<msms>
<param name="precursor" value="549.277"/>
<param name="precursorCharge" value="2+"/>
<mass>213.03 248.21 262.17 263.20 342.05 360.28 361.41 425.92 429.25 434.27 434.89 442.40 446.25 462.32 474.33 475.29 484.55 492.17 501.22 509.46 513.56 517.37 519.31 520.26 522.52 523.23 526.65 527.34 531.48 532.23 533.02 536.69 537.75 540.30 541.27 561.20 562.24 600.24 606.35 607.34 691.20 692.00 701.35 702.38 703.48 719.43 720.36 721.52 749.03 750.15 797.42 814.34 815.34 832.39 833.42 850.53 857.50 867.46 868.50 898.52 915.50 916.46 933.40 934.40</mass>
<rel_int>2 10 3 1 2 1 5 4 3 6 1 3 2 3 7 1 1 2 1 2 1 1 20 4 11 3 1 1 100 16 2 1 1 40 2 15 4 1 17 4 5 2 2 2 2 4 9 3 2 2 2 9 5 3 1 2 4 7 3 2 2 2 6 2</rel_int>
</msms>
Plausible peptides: {"ETFNSGTITK": "99%"}
Calculated monoisotopic mass: 1096.5401 Da
Cleavages seen: 6 of 9
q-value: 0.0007
Observed mass: 1096.539 Da
Matched peaks:
  248.21 y2
  462.32 y4
  519.31 y5
  606.35 y6
  720.36 y7
  867.46 y8
  434.27 y8²⁺
  213.03 b2-H2O
  474.33 b4-H2O
  561.20 b5-H2O
  719.43 b7-H2O
  832.39 b8-H2O
  933.40 b9-H2O
  540.30 parent-H2O²⁺
  520.26 y5 M+1
  607.34 y6 M+1
  721.52 y7 M+1
  868.50 y8 M+1

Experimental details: Species in the dataset: Bathymodiolus thermophilus and Bathymodiolus azoricus. The digest was prepared with trypsin. Expect fragment mass errors of up to 0.5 m/z.